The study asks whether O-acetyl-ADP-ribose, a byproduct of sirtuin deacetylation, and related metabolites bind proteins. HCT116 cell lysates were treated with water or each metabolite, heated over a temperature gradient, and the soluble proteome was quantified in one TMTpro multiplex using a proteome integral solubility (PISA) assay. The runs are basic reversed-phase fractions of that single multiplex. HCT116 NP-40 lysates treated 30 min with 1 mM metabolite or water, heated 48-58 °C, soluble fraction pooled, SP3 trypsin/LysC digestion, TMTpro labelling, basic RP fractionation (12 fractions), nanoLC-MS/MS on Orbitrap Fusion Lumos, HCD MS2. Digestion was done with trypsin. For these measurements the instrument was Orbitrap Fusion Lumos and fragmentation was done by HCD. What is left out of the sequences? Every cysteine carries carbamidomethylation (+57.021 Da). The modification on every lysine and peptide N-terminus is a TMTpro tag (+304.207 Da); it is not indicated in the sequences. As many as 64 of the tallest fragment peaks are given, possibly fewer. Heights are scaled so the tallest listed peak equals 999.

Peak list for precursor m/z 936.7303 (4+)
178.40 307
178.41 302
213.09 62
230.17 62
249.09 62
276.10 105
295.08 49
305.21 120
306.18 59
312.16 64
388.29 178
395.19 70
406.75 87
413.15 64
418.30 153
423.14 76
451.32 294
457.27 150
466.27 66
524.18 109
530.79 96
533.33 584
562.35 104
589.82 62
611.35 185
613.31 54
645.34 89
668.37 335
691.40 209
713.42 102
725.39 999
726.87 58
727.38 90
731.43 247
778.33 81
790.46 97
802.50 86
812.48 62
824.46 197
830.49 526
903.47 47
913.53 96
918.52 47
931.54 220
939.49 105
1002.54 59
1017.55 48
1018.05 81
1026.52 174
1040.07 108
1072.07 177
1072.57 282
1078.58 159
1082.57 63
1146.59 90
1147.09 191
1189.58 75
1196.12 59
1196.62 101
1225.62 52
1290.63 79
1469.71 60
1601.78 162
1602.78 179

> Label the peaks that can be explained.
{"y1": 451.32, "y2": 611.35, "y2 2+": 306.18, "y3": 668.37, "y4": 725.39, "y5": 824.46, "y6": 939.49, "y7": 1026.52, "y8": 1189.58, "y9": 1290.63, "y12": 1601.78, "y13 2+": 1017.55, "y15 2+": 1146.59, "y16 2+": 1196.12, "b1": 418.30, "b2": 533.33, "b4": 731.43, "b5": 830.49, "b6": 931.54, "b7": 1078.58, "b8": 1225.62, "b13 2+": 1072.07, "b4-H2O": 713.42, "b5-H2O": 812.48, "b6-H2O": 913.53, "a5": 802.50, "internal DP": 213.09, "internal TM[+15.9949]": 249.09, "internal M[+15.9949]Q": 276.10, "internal M[+15.9949]M[+15.9949]": 295.08, "internal PDV": 312.16, "internal M[+15.9949]M[+15.9949]Q": 423.14, "internal TM[+15.9949]M[+15.9949]Q": 524.18, "internal EK": 562.35, "internal EEK": 691.40, "internal VEEK": 790.46, "cleaved tag": 305.21, "y13 2+ iso1": 1018.05, "b13 2+ iso1": 1072.57, "y15 2+ iso1": 1147.09, "y16 2+ iso1": 1196.62, "y12 iso1": 1602.78}

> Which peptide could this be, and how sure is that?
{"IDPTVTM[+15.9949]M[+15.9949]QVEEKPDVTYSDVGGCK": 0.99}

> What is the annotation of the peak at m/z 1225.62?
m/z 1225.62 corresponds to b8, i.e. the first 8 residues (IDPTVTMM), charge 1+.

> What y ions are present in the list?
y1, y2, y3, y4, y5, y6, y7, y8, y9, y12, y13, y15 and y16.